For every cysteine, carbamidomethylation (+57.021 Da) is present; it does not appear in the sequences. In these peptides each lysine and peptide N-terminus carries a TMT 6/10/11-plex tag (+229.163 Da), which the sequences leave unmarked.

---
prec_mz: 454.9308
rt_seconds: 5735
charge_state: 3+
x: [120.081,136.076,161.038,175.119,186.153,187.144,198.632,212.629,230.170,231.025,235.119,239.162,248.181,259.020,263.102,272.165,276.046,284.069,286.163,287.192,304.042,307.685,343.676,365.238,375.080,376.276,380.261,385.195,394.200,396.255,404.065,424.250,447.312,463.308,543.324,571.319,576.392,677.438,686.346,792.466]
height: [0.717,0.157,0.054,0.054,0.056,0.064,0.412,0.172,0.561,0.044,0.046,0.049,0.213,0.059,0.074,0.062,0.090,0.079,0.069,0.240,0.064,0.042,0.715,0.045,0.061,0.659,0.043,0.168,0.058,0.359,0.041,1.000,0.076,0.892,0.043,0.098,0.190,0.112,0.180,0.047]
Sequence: GHFDTLSK
How sure: 0.99
Error: -0.2 ppm | Bonds covered: 7 of 7 | Protein match: Protein S100-A12 (S100A12, P80511) | Residues: 23-30 | Species: Homo sapiens | Precursor neutral mass: 1361.771 Da | Order taken from the database: none
Annotation: 120.081 = imm(F), 212.629 = b2 2+, 230.170 = tag ion, 263.102 = internal-FD, 286.163 = b3 2+, 287.192 = b1, 343.676 = b4 2+, 376.276 = y1, 385.195 = b5-H2O 2+, 394.200 = b5 2+, 396.255 = a2, 424.250 = b2, 463.308 = y2, 543.324 = a3, 571.319 = b3, 576.392 = y3, 677.438 = y4, 686.346 = b4, 792.466 = y5

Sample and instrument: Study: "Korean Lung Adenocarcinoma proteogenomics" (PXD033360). The analysed material came from Homo sapiens. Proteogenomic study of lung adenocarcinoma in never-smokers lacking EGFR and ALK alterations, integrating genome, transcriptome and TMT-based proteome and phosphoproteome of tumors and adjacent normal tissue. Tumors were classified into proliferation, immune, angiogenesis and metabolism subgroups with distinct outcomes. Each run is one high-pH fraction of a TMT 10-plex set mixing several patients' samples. Experimental condition: material: lung tissue; clinical group: never-smoker lung adenocarcinoma without EGFR or ALK alteration; extract: tryptic peptides, high-pH reversed-phase fraction, global proteome; fraction: 6. The protease used was trypsin. Which instrument and fragmentation? Q Exactive and HCD.